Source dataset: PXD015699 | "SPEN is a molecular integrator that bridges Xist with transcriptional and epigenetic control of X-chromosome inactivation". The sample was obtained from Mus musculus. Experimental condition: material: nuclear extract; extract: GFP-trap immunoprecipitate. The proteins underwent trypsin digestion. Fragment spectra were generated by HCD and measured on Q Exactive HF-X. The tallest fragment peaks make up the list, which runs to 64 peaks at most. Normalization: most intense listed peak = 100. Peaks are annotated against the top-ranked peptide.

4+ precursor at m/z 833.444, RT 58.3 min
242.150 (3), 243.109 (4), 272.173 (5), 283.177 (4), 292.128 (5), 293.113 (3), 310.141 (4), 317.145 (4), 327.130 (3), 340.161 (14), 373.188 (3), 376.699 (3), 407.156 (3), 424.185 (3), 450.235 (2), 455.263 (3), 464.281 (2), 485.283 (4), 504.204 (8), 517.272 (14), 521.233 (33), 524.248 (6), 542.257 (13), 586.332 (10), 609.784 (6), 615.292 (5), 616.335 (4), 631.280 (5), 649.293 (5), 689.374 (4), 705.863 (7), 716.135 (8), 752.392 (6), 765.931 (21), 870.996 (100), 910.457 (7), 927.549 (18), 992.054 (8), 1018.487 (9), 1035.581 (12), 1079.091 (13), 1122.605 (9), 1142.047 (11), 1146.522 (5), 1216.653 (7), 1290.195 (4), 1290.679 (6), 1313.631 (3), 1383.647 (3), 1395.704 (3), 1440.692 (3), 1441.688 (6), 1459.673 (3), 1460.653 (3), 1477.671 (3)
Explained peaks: y2 at 272.173; y13^2+ at 765.931; y15^2+ at 870.996; y16^2+ at 927.549; y17^2+ at 992.054; y18^2+ at 1035.581; y19^2+ at 1079.091; y20^2+ at 1122.605; y22^2+ at 1216.653; y23^2+ at 1290.195; b3 at 317.145; b5 at 542.257; b7 at 752.392; b14 at 1477.671; b5-H2O at 524.248; b14-H2O at 1459.673; b14-NH3 at 1460.653
Candidate: QSTPQPLFSTSSSEIPLPESLHTKPNVRPR
Confidence: 90%
Share of listed intensity explained: 51%
From protein: Mediator of DNA damage checkpoint protein 1 (Mdc1, Q5PSV9)
Position in protein: 980-1009
Taxon: Mus musculus
Measured neutral mass: 3329.747 Da
Order not fixed by the main ion series: Q1-T3, P4-Q5, P6-L7, S9-T10, P16-L17, P18-R28, P29-R30